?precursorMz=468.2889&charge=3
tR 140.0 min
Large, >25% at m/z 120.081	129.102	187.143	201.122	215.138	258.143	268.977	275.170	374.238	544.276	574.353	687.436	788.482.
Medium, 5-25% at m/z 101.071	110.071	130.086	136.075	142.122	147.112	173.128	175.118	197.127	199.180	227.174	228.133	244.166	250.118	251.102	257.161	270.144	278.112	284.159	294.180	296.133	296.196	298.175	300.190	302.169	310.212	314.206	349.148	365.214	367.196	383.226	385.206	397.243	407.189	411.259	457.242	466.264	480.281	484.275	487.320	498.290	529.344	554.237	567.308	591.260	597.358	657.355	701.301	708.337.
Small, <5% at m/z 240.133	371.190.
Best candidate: ITITSVTLSLVQK
Match probability: 99%
Chemical formula: C63H115N15O20
Theoretical neutral mass: 1401.8443 Da
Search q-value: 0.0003
Protein's organism: Saccharomyces cerevisiae
Observed mass: 1401.845 Da
Residues whose order the peaks leave open: I1-T2, I3-V6
Labelled peaks:
mz,ion
101.071,immonium Q
129.102,y1-H2O
130.086,y1-NH3
147.112,y1
173.128,internal VT-CO
187.143,a2
197.127,b2-H2O
201.122,internal VT
215.138,b2
228.133,internal VQ
244.166,y4^2
257.161,y2-H2O
258.143,y2-NH3
275.170,y2
284.159,internal ITS-H2O
296.196,internal VTL-H2O
300.190,internal SLV
302.169,internal ITS
310.212,b3-H2O
314.206,internal VTL
374.238,y3
411.259,b4-H2O
487.320,y4
498.290,b5-H2O
574.353,y5
597.358,b6-H2O
687.436,y6
788.482,y7

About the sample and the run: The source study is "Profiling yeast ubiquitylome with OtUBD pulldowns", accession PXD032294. The specimen is from Saccharomyces cerevisiae. The sample: material: whole cell lysate, affinity pulldown eluate; medium: YPD; time: mid-exponential phase. The peptides result from digestion with trypsin. Instrument used: Q Exactive.